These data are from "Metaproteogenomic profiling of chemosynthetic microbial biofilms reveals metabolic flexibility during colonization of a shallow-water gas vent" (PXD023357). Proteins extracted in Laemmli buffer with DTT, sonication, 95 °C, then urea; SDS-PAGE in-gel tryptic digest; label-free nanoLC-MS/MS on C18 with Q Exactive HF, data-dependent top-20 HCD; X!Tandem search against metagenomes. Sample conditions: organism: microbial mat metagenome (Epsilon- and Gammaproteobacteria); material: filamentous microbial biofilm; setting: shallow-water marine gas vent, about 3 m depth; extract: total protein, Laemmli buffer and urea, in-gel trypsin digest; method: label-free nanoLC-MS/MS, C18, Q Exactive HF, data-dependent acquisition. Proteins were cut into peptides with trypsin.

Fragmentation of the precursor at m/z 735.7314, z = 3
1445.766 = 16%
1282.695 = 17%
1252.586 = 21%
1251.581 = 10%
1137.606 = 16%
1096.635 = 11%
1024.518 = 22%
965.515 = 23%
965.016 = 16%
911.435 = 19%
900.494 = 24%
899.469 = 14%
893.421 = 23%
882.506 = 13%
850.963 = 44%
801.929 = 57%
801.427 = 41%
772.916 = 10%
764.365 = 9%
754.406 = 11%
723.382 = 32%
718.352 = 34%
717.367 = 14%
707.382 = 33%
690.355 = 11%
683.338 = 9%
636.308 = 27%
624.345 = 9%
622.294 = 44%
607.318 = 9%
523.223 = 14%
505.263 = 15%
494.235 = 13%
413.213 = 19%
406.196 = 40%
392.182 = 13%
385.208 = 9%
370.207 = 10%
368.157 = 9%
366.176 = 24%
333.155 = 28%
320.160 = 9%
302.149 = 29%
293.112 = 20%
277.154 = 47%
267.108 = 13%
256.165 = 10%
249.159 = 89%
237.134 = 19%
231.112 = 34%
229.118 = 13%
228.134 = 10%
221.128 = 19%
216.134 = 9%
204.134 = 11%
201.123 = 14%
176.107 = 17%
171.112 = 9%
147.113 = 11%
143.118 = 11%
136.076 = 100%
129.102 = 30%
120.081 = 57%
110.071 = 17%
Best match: LYEVVGVYGETIKEIVHEK
How sure: very strong, 99%
PTMs: none
Molecular formula: C102H161N23O31
Precursor error: -0.2 ppm
Backbone bonds with an ion: 13 of 18
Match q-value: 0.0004
Observed mass: 2204.172 Da
Order taken from the database: L1-Y2, G9-E10, T11-I12, E14-V16
Labelled peaks: 110.071 Imm-H, 129.102 y1-H2O, 136.076 Imm-Y, 147.113 y1, 201.123 internal-EV-CO, 229.118 internal-EV, 237.134 internal-VH, 249.159 a2, 256.165 internal-VVG, 267.108 internal-HE, 277.154 b2, 293.112 internal-YE, 320.160 internal-GVY, 366.176 internal-VHE, 385.208 internal-EVVG, 392.182 internal-YEV, 406.196 b3, 413.213 y3, 505.263 b4, 723.382 y12^2+, 754.406 y6, 772.916 y13^2+, 801.427 y14^2+, 801.929 y14^2+ M+1, 850.963 y15^2+, 882.506 y7, 900.494 y16^2+, 965.016 y17^2+, 965.515 b17^2+, 1096.635 y9, 1282.695 y11, 1445.766 y12